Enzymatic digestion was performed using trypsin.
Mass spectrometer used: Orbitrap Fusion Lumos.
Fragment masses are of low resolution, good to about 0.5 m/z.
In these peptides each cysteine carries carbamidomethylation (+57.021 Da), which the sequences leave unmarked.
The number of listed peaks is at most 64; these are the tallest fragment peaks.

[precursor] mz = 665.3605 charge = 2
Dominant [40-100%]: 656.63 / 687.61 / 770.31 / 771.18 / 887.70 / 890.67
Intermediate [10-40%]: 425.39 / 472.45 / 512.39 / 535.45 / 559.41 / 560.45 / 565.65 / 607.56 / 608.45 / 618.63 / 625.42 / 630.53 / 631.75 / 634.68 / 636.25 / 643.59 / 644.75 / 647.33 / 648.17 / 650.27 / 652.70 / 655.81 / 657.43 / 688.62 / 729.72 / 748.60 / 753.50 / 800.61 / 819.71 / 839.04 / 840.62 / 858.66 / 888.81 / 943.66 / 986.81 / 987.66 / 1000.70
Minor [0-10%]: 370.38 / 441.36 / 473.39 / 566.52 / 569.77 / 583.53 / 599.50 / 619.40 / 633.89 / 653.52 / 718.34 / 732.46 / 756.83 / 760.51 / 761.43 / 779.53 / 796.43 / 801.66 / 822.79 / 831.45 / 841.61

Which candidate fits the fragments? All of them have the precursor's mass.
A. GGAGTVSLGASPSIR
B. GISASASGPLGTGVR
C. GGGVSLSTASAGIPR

The answer is GGAGTVSLGASPSIR, option A. Counting the matched b and y ions gives 11 for A, 3 for B and 2 for C.

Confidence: very high, 99%
Fragment assignments: 425.39 b6-H2O | 472.45 y4 | 473.39 y4 isotope | 512.39 b7-H2O | 559.41 y5 | 560.45 y5 isotope | 625.42 b8-H2O | 630.53 y6 | 643.59 b8 | 644.75 b8 isotope | 656.63 parent-H2O++ | 687.61 y7 | 688.62 y7 isotope | 753.50 b10-H2O | 800.61 y8 | 801.66 y8 isotope | 840.62 b11-H2O | 841.61 b11-H2O isotope | 858.66 b11 | 887.70 y9 | 888.81 y9 isotope | 986.81 y10 | 987.66 y10 isotope